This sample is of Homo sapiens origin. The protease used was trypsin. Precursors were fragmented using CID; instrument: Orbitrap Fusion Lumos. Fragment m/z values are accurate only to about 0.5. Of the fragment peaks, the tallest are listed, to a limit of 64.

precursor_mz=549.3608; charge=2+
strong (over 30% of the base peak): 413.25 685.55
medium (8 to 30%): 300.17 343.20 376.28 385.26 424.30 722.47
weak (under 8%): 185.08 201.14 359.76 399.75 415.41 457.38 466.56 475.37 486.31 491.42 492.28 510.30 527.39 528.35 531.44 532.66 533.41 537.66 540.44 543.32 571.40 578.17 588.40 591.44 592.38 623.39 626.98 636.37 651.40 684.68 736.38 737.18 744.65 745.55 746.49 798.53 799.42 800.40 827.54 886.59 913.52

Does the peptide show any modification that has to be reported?
Yes. Modification list: a TMT 6/10/11-plex tag on K8.

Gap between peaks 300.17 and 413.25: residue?
Peak-to-peak difference 113.08; matches leucine or isoleucine (L/I), residue mass 113.08.

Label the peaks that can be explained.
- y1, 376.28
- y2, 475.37
- y3, 588.40
- y4, 685.55
- y4(2+), 343.20
- y5(2+), 399.75
- b3, 300.17
- b4, 413.25
- b6, 623.39
- b7, 722.47
- a4, 385.26
- precursor-H2O(2+), 540.44

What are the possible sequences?
ALDIPLVK[TMT6plex]
Assignment confidence: 99%

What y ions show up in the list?
y1, y2, y3, y4 and y5.